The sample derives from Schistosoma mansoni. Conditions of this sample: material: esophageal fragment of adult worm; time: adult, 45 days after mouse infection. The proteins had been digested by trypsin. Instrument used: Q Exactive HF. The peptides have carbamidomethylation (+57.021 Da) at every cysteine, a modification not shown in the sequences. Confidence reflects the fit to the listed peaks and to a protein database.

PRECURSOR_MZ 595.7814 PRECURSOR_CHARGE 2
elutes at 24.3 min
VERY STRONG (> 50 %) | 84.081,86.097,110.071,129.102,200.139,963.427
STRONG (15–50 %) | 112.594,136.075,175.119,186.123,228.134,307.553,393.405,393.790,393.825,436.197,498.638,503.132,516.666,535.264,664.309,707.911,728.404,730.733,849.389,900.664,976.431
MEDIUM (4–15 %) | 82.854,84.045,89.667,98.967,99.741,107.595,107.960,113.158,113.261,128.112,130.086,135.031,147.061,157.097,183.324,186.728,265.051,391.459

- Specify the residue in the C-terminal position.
  R (arginine).

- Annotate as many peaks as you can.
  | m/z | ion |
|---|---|
| 84.045 | imm E-H2O |
| 86.097 | imm L/I |
| 175.119 | y1 |
| 200.139 | a2 |
| 228.134 | b2 |
| 436.197 | y3 |
| 535.264 | y4 |
| 664.309 | y5 |
| 849.389 | y7 |
| 963.427 | y8 |

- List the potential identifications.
  NINGQEVTCR
Chance of being right: 0.99
Alternatives: nothing close

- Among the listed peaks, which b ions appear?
  b2.

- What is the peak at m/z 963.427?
  The annotation at m/z 963.427 is y8, which stands for the last 8 residues (NGQEVTCR), charge 1+.